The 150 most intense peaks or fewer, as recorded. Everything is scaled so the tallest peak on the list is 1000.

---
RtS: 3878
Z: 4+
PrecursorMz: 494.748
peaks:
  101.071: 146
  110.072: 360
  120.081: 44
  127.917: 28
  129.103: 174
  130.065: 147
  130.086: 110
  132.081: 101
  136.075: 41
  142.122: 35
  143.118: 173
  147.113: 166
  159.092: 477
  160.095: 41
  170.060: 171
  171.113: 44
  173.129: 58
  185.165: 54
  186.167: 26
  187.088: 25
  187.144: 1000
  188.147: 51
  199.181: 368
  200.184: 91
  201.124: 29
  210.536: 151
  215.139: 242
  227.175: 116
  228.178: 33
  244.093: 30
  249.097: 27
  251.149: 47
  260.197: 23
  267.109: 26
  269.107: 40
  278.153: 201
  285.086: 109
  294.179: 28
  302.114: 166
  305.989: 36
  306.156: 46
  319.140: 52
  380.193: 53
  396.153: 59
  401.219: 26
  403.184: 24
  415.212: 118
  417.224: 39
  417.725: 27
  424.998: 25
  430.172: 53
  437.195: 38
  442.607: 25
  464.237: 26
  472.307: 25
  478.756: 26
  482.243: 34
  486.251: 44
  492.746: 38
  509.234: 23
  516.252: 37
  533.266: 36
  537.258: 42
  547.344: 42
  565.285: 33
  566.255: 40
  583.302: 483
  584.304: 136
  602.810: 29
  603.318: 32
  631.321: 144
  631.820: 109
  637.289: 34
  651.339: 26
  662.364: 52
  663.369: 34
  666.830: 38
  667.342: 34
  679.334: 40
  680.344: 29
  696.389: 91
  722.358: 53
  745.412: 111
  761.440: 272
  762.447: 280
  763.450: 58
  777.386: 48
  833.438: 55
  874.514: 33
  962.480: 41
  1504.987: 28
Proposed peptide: TIWDQAGLEEHLPAHMK [99%]
Molecular formula: C88H134N24O26S | Theoretical neutral mass: 1974.9622 Da | Matched intensity: 62% | Bonds covered: 14 of 16 | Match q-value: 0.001 | Source protein: Pyruvate:ferredoxin oxidoreductase (pfo, Q183B6) | Protein positions: 513-529 | Species: Clostridioides difficile | Measured neutral mass: 1974.963 Da
Peak annotations: y1 at 147.113, y2 at 278.153, y3 at 415.212, y4 at 486.251, y5 at 583.302, y6 at 696.389, y7 at 833.438, y7^2 at 417.224, y8 at 962.480, y10^2 at 602.810, y11^2 at 631.321, y12^2 at 666.830, b2 at 215.139, b3 at 401.219, b4 at 516.252, y1-H2O at 129.103, y1-NH3 at 130.086, y9-H2O^2 at 537.258, y13-NH3^2 at 722.358, a2 at 187.144, internal GL-CO at 143.118, internal GL at 171.113, internal DQ at 244.093, internal EH-H2O at 249.097, internal HL at 251.149, internal EH at 267.109, internal HM at 269.107, internal WD at 302.114, internal PAH at 306.156, internal EHL at 380.193, internal EEH at 396.153, internal WDQ at 430.172, internal PAHM at 437.195, internal LEEH at 509.234, immonium Q at 101.071, immonium H at 110.072, immonium W at 159.092, immonium W M+1 at 160.095, a2 M+1 at 188.147, y7^2 M+1 at 417.725, y5 M+1 at 584.304, y11^2 M+1 at 631.820

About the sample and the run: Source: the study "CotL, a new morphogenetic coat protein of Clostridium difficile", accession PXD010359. Derived from Clostridioides difficile 630. Experimental condition: strain: 630; material: spores; extract: total spore proteins, urea 8 M. The proteins were cleaved with trypsin. Which instrument and fragmentation? Q Exactive HF and HCD.